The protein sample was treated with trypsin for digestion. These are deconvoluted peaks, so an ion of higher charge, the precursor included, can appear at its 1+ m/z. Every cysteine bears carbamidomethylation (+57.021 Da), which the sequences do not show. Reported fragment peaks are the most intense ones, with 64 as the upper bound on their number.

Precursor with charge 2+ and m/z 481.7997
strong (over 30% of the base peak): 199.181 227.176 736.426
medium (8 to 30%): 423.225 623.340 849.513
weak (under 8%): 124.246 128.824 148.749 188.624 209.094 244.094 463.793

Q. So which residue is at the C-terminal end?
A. Lysine (K)

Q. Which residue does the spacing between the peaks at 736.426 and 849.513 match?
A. The residue matching the gap of 113.087 is leucine or isoleucine (L/I), residue mass 113.084.

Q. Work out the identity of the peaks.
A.
423.225,y(3) +FEK
623.340,y(5) +SL
736.426,y(6) +L
849.513,y(7) +L
227.176,b(2) +IL
199.181,a(2)

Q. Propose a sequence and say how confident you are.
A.
1) ILLSLFEK	0.95